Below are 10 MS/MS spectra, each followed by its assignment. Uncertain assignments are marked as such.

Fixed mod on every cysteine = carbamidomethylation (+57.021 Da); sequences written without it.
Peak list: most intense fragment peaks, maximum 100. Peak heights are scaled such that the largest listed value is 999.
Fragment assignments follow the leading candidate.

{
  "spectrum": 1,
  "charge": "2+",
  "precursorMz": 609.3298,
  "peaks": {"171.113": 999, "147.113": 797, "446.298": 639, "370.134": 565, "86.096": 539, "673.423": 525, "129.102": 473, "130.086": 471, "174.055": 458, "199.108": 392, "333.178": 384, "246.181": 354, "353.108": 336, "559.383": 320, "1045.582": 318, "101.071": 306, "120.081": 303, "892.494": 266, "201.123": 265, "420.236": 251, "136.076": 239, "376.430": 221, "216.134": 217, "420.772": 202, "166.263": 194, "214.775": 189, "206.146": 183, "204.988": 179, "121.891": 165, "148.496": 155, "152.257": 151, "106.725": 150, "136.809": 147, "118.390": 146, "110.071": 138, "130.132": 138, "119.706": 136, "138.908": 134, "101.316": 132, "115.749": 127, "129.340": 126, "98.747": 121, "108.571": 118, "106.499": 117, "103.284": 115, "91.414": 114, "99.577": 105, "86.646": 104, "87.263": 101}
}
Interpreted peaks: no assignments
Rank 1: unassigned

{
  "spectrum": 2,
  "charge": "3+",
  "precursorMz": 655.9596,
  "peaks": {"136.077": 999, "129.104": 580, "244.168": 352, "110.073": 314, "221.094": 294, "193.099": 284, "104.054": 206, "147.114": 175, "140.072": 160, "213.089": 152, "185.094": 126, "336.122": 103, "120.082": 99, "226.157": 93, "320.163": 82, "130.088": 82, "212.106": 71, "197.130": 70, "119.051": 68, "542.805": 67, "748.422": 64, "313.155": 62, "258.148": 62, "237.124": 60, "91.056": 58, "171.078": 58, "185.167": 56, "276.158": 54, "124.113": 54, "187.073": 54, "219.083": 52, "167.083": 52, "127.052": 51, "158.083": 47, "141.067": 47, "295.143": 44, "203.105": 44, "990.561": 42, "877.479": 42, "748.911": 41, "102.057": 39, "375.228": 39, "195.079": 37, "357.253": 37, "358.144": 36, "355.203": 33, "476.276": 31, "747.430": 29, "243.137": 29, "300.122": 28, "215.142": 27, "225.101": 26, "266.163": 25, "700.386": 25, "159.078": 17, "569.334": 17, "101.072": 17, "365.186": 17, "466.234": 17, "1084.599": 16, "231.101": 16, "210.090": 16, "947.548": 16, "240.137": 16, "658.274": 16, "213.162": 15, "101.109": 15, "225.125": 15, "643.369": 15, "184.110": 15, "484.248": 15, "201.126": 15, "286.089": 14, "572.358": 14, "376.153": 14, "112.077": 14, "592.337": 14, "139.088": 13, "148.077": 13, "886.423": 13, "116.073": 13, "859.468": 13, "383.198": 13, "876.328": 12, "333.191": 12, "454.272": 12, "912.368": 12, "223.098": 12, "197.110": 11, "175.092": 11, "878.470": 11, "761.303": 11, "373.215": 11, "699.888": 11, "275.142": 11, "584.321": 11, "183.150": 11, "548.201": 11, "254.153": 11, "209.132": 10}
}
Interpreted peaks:
- y1 +K, 147.114
- y2 +P, 244.168
- y3 +E, 373.215
- b2 +KE, 258.148
- b4^2+ +NI, 243.137
- b6^2+ +N[Deamidated]E, 365.186
- b10^2+, 658.274
- y1-H2O, 129.104
- y1-NH3, 130.088
- y2-H2O, 226.157
- y3-H2O, 355.203
- y6-H2O, 876.328
- b2-H2O, 240.137
- a1, 101.109
- E immonium, 102.057
- Y immonium, 136.077
Rank 1: KENIN[Deamidated]ETEIY[Phospho]DYEPK - leaning, 75%; else KENIN[Deamidated]ETEIYDY[Phospho]EPK - doubtful, 15%
The site of the modification is ambiguous.

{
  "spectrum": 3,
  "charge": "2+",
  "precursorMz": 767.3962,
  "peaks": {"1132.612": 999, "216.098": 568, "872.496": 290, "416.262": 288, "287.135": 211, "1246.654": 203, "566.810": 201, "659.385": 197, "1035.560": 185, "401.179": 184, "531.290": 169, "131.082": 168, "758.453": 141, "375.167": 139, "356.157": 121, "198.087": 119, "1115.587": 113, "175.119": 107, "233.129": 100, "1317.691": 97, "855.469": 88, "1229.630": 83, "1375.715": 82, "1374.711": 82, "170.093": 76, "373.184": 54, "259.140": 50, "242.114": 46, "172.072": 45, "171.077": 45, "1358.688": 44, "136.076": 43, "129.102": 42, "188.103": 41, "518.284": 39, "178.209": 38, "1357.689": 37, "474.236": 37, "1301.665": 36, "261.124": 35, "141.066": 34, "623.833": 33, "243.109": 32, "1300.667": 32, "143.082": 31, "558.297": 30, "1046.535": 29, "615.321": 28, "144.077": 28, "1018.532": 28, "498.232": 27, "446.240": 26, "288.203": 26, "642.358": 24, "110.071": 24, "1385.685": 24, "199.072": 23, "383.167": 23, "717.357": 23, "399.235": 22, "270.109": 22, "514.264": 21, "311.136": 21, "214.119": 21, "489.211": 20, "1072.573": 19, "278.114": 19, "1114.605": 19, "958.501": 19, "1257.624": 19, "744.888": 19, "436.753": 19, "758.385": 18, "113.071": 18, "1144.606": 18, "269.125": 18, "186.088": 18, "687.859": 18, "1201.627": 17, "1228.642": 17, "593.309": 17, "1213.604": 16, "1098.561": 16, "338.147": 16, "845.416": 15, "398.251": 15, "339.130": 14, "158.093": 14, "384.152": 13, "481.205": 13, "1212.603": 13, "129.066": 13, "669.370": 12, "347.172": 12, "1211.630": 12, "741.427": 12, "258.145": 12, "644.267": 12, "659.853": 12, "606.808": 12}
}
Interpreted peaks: no assignments
Rank 1: unidentified

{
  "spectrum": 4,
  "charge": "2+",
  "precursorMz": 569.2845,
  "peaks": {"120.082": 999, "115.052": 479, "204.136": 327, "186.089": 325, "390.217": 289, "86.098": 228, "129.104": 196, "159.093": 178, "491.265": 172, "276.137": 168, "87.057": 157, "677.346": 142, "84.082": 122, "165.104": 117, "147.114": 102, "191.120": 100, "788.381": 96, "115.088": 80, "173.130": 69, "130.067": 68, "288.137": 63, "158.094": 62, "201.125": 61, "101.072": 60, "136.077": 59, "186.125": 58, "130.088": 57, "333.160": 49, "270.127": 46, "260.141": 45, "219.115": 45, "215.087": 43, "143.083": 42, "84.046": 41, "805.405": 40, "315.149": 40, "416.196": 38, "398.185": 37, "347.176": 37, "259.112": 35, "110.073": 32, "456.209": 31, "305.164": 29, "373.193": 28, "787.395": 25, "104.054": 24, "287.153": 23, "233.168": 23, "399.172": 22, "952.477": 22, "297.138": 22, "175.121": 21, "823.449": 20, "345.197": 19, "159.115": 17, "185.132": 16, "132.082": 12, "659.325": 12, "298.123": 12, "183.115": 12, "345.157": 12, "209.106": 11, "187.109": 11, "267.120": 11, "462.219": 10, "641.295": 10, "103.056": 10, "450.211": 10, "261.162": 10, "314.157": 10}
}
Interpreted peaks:
- y1 +K, 147.114
- y2 +G, 204.136
- y3 +W, 390.217
- y4 +T, 491.265
- y5 +W, 677.346
- y6 +Q, 805.405
- y7 +F, 952.477
- y1-H2O, 129.104
- y1-NH3, 130.088
- y2-H2O, 186.125
- y2-NH3, 187.109
- y3-NH3, 373.193
- y6-H2O, 787.395
- y6-NH3, 788.381
- int. AF-CO, 191.120
- int. AF, 219.115
- int. WT-CO, 260.141
- int. WT-H2O, 270.127
- int. FQ, 276.137
- int. QW-CO, 287.153
- int. WT, 288.137
- int. QW, 315.149
- int. TWG, 345.157
- int. AFQ, 347.176
- int. QWT-H2O, 398.185
- int. QWT, 416.196
- int. FQW, 462.219
- Q-NH3 immonium, 84.046
- K-NH3 immonium, 84.082
- Q immonium, 101.072
- F immonium, 120.082
- W immonium, 159.093
Rank 1: [Acetyl]-AAFQWTWGK at M+1 - confident, 99%

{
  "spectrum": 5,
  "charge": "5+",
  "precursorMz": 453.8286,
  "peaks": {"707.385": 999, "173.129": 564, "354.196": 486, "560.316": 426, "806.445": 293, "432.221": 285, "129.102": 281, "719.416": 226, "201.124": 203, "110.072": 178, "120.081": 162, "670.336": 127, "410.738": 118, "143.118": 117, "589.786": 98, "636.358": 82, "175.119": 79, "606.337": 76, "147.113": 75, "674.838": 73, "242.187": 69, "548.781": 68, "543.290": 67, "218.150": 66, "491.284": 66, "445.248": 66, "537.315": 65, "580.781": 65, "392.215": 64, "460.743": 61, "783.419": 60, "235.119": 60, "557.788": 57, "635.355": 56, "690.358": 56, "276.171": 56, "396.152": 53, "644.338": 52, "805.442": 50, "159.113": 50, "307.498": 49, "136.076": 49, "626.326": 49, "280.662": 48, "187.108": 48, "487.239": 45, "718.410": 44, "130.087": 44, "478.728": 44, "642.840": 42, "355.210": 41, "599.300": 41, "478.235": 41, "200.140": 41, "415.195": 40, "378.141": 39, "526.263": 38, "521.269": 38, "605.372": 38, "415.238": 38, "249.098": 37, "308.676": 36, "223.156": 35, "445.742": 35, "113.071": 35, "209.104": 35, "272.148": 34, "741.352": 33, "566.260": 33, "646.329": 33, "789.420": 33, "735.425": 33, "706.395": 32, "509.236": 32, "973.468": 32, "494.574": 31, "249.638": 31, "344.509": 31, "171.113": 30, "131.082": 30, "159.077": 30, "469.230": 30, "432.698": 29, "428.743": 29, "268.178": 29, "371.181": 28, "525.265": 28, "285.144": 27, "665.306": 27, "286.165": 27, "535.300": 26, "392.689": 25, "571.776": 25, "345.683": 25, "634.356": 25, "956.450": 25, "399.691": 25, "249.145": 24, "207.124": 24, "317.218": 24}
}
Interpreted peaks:
- y1 +K, 147.113
- y2 +A, 218.150
- y3 +H, 355.210
- y5 +M[Oxidation]P, 599.300
- y6 +A, 670.336
- y7 +I, 783.419
- y7^2+, 392.215
- y8^2+ +H, 460.743
- y8^3+, 307.498
- y9^2+ +E, 525.265
- y10^2+ +E, 589.786
- y11^2+ +I, 646.329
- y12^2+ +G, 674.838
- b4, 543.290
- b4^2+, 272.148
- b5 +T, 644.338
- b9, 973.468
- b9^2+, 487.239
- b13^2+, 741.352
- b13^3+, 494.574
- y1-H2O, 129.102
- y1-NH3, 130.087
- y2-H2O, 200.140
- y2-NH3, 201.124
- y5-CH4SO, 535.300
- y6-CH4SO, 606.337
- y7-CH4SO, 719.416
- y8-CH4SO^2+, 428.743
- y10-CH4SO^2+, 557.788
- y10-H2O^2+, 580.781
- y12-CH4SO^2+, 642.840
- b2-NH3, 268.178
- b4-NH3, 526.263
- b5-H2O, 626.326
- b6-NH3^2+, 371.181
- b7-NH3^2+, 399.691
- b9-NH3, 956.450
- b9-H2O^2+, 478.235
- b9-NH3^2+, 478.728
- int. EEH-H2O, 378.141
- int. EEH, 396.152
- int. REE, 415.195
- int. HIAM[Oxidation], 469.230
- int. IEEH, 509.236
- H immonium, 110.072
Rank 1: KREETNGTGIEEHIAM[Oxidation]PHAK at M+1 - confident, 99%

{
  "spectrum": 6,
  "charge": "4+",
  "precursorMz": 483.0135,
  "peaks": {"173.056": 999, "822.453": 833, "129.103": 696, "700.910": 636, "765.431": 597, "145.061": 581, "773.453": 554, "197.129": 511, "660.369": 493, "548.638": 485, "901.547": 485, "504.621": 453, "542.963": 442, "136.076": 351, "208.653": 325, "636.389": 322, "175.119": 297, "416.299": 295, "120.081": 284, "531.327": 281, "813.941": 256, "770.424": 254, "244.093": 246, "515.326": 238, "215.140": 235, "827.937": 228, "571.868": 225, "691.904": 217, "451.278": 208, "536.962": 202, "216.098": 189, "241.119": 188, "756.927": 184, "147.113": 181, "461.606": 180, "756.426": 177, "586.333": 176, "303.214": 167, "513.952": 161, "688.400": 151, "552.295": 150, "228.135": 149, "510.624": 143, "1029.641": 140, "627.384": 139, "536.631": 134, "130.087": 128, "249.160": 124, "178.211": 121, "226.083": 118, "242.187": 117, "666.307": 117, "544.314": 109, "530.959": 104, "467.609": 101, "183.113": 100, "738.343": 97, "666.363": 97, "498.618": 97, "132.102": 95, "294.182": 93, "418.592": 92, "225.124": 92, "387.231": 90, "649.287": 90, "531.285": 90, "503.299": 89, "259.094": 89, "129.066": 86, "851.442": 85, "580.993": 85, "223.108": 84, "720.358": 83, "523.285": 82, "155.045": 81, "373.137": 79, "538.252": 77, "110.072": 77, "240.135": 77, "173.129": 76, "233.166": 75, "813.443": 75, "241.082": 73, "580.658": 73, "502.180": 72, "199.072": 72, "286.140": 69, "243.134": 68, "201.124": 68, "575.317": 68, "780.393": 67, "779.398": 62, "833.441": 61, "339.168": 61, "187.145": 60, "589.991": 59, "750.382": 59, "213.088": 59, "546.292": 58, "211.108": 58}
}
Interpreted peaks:
- y1 +K, 147.113
- y13^2+, 765.431
- y13^3+, 510.624
- y14^2+ +N, 822.453
- y14^3+, 548.638
- y15^3+ +L, 586.333
- b2 +DG, 173.056
- b3 +L, 286.140
- b14^2+, 770.424
- b14^3+, 513.952
- b15^2+ +N[Deamidated], 827.937
- b15^3+, 552.295
- y1-H2O, 129.103
- y1-NH3, 130.087
- y13-H2O^2+, 756.426
- y14-H2O^2+, 813.443
- y14-NH3^2+, 813.941
- b2-H2O, 155.045
- a2, 145.061
- y13-H2O^2+ M+1, 756.927
Rank 1: DGLNIKIDNVEKSLN[Deamidated]QK - doubtful, 35%; else DGLNIKIDN[Deamidated]VEKSLNQK - doubtful, 25%; else DGLNIKIDNVEKSLNQ[Deamidated]K - doubtful, 15%; else DGLN[Deamidated]IKIDNVEKSLNQK - doubtful, 15%
The site of the modification is ambiguous.

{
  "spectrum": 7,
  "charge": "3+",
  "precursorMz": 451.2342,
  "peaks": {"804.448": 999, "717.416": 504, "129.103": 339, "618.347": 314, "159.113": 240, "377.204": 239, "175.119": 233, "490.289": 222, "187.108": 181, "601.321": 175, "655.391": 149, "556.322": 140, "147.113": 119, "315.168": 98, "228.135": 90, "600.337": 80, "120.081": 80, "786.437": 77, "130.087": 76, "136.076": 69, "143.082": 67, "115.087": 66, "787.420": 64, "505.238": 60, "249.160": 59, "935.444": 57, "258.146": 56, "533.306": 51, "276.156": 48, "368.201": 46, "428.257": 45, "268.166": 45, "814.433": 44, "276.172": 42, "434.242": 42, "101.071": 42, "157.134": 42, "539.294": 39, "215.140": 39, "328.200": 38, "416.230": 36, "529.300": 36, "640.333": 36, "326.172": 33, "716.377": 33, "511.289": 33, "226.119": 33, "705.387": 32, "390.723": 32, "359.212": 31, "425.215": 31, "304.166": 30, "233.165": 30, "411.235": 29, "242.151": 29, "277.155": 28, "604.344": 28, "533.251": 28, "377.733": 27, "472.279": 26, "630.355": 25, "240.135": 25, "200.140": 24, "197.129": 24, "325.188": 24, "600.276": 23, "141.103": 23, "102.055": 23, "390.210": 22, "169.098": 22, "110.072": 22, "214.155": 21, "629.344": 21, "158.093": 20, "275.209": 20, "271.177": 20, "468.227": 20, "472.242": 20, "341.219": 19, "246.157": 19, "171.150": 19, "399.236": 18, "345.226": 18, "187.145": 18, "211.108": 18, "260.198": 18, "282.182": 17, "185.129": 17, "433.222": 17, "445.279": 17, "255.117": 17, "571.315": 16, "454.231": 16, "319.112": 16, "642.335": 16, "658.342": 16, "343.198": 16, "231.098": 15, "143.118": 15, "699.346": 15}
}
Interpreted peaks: no assignments
Rank 1: unassigned

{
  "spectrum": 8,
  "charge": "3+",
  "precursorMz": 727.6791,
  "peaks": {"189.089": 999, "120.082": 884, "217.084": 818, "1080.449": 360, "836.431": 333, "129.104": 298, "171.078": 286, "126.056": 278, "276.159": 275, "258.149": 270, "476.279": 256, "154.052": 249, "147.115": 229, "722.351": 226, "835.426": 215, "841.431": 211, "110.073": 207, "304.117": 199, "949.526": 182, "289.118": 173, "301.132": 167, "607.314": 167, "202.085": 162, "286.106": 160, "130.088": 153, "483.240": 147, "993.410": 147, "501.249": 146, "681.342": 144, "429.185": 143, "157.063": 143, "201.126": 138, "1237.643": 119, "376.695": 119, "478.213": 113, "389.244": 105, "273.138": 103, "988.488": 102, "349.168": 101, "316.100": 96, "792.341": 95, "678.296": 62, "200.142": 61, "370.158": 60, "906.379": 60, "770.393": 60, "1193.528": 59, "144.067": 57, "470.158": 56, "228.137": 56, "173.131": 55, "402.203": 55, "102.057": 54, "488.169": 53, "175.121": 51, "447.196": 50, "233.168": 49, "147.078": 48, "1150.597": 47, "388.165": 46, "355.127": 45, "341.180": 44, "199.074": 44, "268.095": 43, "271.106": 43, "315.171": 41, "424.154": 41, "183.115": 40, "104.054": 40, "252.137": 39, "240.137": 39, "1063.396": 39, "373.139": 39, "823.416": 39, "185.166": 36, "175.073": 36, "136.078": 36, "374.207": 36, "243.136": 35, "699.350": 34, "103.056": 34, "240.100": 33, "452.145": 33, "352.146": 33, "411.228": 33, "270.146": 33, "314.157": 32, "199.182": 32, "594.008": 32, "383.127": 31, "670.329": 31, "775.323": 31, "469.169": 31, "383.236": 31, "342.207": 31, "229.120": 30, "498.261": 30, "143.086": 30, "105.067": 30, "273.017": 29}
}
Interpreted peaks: no assignments
Rank 1: unidentified

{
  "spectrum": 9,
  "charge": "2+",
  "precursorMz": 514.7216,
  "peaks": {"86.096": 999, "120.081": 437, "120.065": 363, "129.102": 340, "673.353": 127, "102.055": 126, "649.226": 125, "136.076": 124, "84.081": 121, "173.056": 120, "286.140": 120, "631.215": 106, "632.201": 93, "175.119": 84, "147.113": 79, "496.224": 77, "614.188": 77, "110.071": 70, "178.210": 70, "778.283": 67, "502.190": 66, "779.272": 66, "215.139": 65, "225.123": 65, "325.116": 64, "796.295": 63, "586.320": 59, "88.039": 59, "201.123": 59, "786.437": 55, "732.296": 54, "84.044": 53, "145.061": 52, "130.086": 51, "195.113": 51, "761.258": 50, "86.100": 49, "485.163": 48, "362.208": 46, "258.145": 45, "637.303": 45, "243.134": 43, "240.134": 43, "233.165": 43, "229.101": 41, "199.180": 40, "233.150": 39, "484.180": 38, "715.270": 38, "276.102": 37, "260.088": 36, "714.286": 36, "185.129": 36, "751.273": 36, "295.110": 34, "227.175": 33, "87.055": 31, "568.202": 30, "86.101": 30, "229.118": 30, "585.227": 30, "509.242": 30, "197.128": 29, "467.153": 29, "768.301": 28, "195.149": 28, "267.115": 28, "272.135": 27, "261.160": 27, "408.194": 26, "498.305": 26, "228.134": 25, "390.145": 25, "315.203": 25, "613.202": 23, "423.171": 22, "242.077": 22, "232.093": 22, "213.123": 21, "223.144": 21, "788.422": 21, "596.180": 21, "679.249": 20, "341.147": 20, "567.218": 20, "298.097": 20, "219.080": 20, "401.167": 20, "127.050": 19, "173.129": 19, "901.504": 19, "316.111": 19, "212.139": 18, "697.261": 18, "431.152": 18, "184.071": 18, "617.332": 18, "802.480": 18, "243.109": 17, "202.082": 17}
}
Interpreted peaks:
- y1 +T, 120.065
- y2 +L, 233.150
- b2 +DG, 173.056
- b3 +S, 260.088
- b5 +NG, 431.152
- b6 +A, 502.190
- b7 +M[Oxidation], 649.226
- b8 +F, 796.295
- y1-H2O, 102.055
- y2-H2O, 215.139
- y3-H2O, 362.208
- y4-H2O, 509.242
- y6-H2O, 637.303
- b3-H2O, 242.077
- b6-H2O, 484.180
- b6-NH3, 485.163
- b7-CH4SO, 585.227
- b7-H2O, 631.215
- b7-NH3, 632.201
- b8-CH4SO, 732.296
- b8-H2O, 778.283
- b8-NH3, 779.272
- a1, 88.039
- a2, 145.061
- a3, 232.093
- a8, 768.301
- int. SN-H2O, 184.071
- int. SN, 202.082
- int. AM[Oxidation], 219.080
- int. FL-CO, 233.165
- int. NGA, 243.109
- int. FL, 261.160
- int. M[Oxidation]F-CO, 267.115
- int. GAM[Oxidation], 276.102
- int. M[Oxidation]F, 295.110
- int. NGAM[Oxidation], 390.145
- int. M[Oxidation]FL, 408.194
- int. GAM[Oxidation]F, 423.171
- L/I immonium, 86.096
- N immonium, 87.055
- F immonium, 120.081
Rank 1: DGSNGAM[Oxidation]FLT - confident, 99%

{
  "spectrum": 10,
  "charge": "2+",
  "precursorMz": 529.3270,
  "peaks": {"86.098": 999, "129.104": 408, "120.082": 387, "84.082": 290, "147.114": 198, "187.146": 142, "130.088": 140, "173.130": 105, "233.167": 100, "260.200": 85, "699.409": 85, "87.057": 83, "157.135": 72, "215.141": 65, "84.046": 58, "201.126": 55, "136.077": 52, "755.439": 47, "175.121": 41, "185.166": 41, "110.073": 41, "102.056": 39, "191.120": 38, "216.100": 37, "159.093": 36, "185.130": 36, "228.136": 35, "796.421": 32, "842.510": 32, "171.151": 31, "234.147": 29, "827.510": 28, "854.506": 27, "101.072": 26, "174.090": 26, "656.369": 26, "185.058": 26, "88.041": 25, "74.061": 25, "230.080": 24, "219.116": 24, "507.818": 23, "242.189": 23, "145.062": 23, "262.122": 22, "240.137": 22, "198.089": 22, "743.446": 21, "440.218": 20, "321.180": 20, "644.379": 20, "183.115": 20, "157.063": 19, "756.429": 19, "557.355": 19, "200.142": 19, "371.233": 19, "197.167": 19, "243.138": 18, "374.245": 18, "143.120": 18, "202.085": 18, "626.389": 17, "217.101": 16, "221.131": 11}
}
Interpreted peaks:
- y1 +K, 147.114
- b2 +KL, 242.189
- b3 +E, 371.233
- b7, 755.439
- y1-H2O, 129.104
- y1-NH3, 130.088
- E-H2O immonium, 84.046
- K-NH3 immonium, 84.082
- L/I immonium, 86.098
- E immonium, 102.056
Rank 1: KLEGN[Deamidated]VLRK - leaning, 80%; else KLEGNVLRK at M+1 - doubtful, 15%
A deamidated peptide is hard to tell from a heavier isotope of the unmodified one.

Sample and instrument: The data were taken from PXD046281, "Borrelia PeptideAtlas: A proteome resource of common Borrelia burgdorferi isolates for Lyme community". Derived from Borreliella burgdorferi. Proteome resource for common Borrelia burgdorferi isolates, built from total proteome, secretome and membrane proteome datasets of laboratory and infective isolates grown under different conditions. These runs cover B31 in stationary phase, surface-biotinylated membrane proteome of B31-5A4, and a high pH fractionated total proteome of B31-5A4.